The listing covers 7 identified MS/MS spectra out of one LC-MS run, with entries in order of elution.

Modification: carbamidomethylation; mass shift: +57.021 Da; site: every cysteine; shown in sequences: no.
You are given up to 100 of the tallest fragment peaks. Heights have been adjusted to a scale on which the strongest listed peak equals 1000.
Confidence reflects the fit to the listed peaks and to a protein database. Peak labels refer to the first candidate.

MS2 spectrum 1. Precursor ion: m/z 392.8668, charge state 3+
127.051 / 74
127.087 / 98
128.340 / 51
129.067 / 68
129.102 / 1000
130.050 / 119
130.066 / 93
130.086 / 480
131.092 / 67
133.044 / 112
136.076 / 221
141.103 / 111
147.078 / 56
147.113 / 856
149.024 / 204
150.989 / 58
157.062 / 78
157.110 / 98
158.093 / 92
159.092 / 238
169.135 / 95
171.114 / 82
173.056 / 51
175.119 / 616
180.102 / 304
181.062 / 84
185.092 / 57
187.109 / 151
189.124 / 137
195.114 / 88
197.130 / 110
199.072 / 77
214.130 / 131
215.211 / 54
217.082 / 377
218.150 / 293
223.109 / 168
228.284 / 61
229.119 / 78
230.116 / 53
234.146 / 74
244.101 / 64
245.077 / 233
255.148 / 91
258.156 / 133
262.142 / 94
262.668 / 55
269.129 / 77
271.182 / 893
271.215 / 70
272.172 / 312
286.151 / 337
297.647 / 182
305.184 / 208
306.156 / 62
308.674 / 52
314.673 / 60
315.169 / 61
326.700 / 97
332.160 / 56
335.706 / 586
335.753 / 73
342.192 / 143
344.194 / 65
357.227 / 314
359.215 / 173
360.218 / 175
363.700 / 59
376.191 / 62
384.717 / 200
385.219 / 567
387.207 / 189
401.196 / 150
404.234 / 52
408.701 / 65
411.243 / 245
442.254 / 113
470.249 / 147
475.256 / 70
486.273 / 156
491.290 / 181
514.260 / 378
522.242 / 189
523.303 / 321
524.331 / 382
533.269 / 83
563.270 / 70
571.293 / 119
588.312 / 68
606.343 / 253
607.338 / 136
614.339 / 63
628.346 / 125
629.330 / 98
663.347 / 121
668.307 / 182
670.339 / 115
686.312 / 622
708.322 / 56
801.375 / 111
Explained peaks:
mz,ion
147.113,y1
218.150,y2
305.184,y3
491.290,y5
286.151,b2
385.219,b3
514.260,b4
571.293,b5
686.312,b6
129.102,y1-H2O
130.086,y1-NH3
269.129,b2-NH3
668.307,b6-H2O
258.156,a2
357.227,a3
131.092,y1-NH3 isotope
Proposed peptide: REVEGDVSSAK
Probability: 0.99
Not ruled out: none found

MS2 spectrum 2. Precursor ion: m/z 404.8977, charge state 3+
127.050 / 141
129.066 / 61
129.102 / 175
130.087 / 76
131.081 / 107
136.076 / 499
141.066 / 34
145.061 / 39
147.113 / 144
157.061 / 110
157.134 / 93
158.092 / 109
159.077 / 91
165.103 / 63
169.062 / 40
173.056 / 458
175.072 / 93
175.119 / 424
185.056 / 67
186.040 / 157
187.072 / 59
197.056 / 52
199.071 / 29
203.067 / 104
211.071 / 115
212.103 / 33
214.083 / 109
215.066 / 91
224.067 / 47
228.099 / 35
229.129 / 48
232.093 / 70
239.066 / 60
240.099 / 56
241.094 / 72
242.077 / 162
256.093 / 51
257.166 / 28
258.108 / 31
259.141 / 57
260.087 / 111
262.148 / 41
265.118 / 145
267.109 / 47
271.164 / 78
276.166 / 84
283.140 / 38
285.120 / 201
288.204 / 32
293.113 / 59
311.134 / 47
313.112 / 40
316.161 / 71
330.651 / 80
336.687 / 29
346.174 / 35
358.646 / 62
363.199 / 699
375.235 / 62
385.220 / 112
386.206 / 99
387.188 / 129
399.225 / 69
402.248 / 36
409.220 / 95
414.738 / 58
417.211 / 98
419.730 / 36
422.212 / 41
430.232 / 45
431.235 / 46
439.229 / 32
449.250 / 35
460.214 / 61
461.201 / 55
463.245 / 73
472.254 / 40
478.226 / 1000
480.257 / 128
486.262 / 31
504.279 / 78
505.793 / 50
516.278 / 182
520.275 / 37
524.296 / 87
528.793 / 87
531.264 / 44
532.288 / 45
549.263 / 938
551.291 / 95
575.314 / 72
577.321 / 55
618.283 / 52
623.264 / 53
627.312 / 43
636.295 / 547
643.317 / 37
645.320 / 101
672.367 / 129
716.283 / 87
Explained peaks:
mz,ion
175.119,y1
288.204,y2
375.235,y3
504.279,y4
575.314,y5
672.367,y6
336.687,y6++
414.738,y7++
472.254,y8++
528.793,y9++
385.220,b3
271.164,b4++
419.730,b7++
463.245,b8++
158.092,y1-NH3
520.275,y9-NH3++
524.296,b4-NH3
399.225,precursor-NH3+++
Proposed peptide: RLDRPAESLR
Probability: 0.90
Not ruled out: none found
Probable co-eluting peptide: EGAAAFSR/2 at m/z 404.70, with b2 187.072, b3 258.108, y3 409.220, y4 480.257, y5 551.291

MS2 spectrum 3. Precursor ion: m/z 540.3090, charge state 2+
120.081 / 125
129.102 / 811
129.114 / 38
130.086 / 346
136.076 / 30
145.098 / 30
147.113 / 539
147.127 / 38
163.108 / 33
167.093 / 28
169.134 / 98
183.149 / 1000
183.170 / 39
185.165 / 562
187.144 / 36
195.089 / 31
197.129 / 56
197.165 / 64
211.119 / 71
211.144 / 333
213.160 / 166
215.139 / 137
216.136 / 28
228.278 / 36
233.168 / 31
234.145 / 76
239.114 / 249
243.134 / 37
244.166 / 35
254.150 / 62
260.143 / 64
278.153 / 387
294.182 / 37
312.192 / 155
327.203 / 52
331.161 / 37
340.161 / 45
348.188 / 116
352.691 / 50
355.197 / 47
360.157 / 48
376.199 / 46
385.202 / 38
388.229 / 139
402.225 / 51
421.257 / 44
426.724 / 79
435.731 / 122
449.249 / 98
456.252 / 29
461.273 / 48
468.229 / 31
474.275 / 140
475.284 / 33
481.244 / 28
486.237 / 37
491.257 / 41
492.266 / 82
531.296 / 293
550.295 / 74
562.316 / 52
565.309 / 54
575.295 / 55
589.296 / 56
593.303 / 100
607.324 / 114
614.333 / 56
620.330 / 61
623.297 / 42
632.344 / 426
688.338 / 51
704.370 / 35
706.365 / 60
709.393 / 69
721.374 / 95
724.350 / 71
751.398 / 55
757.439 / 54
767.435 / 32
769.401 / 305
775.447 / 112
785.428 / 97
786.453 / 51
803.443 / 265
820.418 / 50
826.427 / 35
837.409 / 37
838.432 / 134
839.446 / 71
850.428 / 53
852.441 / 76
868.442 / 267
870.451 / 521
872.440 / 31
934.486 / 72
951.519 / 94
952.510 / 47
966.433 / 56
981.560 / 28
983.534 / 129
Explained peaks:
mz,ion
147.113,y1
234.145,y2
348.188,y3
461.273,y4
562.316,y5
709.393,y6
355.197,y6++
838.432,y7
951.519,y8
129.102,y1-H2O
130.086,y1-NH3
216.136,y2-H2O
331.161,y3-NH3
820.418,y7-H2O
934.486,y8-NH3
531.296,precursor-H2O++
120.081,imm. F
Proposed peptide: KLEFTINSK
Probability: 0.99
Not ruled out: none found

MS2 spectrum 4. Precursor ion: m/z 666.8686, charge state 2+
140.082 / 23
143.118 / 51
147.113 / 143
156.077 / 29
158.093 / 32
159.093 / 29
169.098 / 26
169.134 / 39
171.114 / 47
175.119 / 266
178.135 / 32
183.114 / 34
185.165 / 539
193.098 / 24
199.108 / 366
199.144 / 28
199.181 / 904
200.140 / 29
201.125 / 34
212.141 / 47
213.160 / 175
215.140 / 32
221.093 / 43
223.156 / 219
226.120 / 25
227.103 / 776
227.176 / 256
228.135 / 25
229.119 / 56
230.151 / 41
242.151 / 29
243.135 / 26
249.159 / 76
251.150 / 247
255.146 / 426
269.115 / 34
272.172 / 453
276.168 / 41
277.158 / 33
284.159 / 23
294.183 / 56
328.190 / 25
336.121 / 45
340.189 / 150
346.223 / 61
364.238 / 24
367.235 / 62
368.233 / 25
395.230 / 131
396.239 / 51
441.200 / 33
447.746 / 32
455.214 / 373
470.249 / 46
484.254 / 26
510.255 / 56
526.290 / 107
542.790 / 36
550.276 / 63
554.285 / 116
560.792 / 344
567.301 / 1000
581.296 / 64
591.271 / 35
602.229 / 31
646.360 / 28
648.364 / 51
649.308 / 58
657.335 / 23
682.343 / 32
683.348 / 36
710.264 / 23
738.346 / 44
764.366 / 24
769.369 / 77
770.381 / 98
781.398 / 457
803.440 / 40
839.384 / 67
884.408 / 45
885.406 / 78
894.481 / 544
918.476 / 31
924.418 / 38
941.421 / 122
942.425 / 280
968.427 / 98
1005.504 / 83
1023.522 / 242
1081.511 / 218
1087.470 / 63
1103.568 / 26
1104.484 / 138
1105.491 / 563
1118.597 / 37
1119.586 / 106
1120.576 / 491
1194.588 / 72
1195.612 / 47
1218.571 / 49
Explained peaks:
mz,ion
175.119,y1
276.168,y2
470.249,y4
567.301,y5
781.398,y7
894.481,y8
447.746,y8++
1023.522,y9
1120.576,y10
560.792,y10++
213.160,b2
158.093,y1-NH3
550.276,y5-NH3
648.364,y6-H2O
764.366,y7-NH3
1005.504,y9-H2O
185.165,a2
328.190,internal IDV
340.189,internal IPE
455.214,internal PEID
554.285,internal PEIDV
Proposed peptide: VIPEIDVPGHTR
Probability: 0.99
Not ruled out: none found
Probable co-eluting peptide: IIYGDSTADTFK/2 at m/z 665.83, with y1 147.113, b2 227.176, y2 294.183, y3 395.230, y4 510.255, y5 581.296, y6 682.343, y9 941.421, y10 1104.484

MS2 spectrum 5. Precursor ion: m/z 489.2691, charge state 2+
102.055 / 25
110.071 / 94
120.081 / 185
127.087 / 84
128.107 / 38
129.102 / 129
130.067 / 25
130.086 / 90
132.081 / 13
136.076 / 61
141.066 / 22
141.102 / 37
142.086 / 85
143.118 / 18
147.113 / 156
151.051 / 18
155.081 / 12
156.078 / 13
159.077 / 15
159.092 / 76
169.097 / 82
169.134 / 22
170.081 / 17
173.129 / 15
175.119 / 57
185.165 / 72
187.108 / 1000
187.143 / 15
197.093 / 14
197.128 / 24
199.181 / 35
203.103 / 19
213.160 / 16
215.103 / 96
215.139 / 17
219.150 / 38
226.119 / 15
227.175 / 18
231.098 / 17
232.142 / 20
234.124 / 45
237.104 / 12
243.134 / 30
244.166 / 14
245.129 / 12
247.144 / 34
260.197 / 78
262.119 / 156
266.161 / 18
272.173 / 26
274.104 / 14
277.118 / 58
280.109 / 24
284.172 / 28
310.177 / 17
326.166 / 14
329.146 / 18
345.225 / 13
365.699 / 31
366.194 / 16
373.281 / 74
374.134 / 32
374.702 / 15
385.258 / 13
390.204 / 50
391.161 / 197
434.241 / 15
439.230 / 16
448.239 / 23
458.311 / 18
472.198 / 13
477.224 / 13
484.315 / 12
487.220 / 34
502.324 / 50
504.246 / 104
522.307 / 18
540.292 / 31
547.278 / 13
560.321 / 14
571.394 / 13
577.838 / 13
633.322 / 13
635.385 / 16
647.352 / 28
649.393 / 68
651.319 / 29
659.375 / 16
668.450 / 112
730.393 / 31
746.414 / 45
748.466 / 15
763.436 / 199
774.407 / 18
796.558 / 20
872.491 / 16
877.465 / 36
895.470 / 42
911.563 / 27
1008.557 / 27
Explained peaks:
mz,ion
147.113,y1
260.197,y2
373.281,y3
502.324,y4
649.393,y5
763.436,y6
215.103,b2
329.146,b3
129.102,y1-H2O
130.086,y1-NH3
484.315,y4-H2O
746.414,y6-NH3
197.093,b2-H2O
187.108,a2
199.181,internal LI-CO
215.139,internal EL-CO
227.175,internal LI
234.124,internal NF-CO
243.134,internal EL
262.119,internal NF
277.118,internal FE
390.204,internal FEL
391.161,internal NFE
504.246,internal NFEL
102.055,imm. E
120.081,imm. F
Proposed peptide: DVNFELIK
Probability: 0.99
Not ruled out: none found

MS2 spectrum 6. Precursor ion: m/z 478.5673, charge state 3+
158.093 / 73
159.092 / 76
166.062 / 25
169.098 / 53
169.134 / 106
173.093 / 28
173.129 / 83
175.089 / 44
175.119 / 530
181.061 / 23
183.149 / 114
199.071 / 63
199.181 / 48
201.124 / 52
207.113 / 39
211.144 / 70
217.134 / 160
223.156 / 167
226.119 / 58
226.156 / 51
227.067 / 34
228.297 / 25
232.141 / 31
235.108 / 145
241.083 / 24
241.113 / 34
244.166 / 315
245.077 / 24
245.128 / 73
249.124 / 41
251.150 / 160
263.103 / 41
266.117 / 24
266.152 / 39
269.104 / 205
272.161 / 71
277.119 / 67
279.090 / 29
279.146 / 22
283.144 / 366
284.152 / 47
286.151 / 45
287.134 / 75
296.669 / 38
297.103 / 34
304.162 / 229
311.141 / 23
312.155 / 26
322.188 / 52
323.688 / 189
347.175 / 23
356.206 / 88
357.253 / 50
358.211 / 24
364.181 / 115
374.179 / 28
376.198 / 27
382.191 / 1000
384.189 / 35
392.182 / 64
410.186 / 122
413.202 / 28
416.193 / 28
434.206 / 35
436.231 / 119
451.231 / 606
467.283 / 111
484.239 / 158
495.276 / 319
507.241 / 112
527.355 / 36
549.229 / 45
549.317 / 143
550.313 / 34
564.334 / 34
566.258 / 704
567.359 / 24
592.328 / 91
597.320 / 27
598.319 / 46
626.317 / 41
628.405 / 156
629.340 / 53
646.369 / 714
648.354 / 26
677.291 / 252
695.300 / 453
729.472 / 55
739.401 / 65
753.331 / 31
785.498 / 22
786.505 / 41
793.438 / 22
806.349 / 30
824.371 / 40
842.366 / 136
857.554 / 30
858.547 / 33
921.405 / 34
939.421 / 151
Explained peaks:
mz,ion
175.119,y1
304.162,y2
451.231,y3
226.119,y3++
566.258,y4
695.300,y5
842.366,y6
939.421,y7
382.191,b3
495.276,b4
592.328,b5
296.669,b5++
739.401,b6
158.093,y1-NH3
286.151,y2-H2O
287.134,y2-NH3
434.206,y3-NH3
549.229,y4-NH3
677.291,y5-H2O
921.405,y7-H2O
364.181,b3-H2O
217.134,a2
467.283,a4
564.334,a5
183.149,internal IP-CO
211.144,internal IP
223.156,internal HI-CO
227.067,internal ED-H2O
235.108,internal DF-CO
245.077,internal ED
245.128,internal PF
249.124,internal FE-CO
251.150,internal HI
263.103,internal DF
277.119,internal FE
358.211,internal IPF
Proposed peptide: LMHIPFEDFER
Probability: 0.99
Not ruled out: none found
Probable co-eluting peptide: YFPLNFR/2 at m/z 478.75, with b2 311.141, y2 322.188, y3 436.231, y4 549.317, y5 646.369, y6 793.438

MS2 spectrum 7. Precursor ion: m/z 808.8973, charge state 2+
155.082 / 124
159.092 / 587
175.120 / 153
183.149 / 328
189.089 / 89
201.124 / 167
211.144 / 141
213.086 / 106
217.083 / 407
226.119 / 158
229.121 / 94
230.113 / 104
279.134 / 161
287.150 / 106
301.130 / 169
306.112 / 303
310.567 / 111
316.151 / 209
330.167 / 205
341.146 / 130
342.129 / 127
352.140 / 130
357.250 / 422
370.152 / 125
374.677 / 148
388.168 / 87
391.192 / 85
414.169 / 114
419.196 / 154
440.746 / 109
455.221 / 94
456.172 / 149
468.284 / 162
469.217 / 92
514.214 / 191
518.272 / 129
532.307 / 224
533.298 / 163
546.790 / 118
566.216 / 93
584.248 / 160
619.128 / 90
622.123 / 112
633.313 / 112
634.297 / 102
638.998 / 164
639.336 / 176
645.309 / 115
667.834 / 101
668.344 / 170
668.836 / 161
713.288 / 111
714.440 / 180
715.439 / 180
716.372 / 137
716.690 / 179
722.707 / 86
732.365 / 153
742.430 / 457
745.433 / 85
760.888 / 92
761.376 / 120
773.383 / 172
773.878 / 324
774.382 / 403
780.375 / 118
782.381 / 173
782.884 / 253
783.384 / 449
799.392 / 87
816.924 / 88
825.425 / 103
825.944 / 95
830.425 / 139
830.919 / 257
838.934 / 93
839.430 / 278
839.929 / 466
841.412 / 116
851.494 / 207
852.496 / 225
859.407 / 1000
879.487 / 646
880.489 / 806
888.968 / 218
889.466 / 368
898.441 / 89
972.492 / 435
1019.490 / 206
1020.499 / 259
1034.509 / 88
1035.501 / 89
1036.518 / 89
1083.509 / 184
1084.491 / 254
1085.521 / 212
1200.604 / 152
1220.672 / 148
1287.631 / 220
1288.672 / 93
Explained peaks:
mz,ion
633.313,y5
859.407,y7
972.492,y8
1200.604,y10
1287.631,y11
217.083,b2
330.167,b3
645.309,b6
514.214,b5-H2O
189.089,a2
Proposed peptide: TDLSDILPEDLEEK
Probability: 0.99
Not ruled out: none found

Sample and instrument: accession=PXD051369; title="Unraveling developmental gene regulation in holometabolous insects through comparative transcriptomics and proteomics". Sample organism: Bombyx mori. Sample conditions: material: whole animal; time: egg, freshly laid (white); stage: egg. The protein sample was treated with trypsin for digestion. Precursors were fragmented using HCD; instrument: Orbitrap Exploris 480.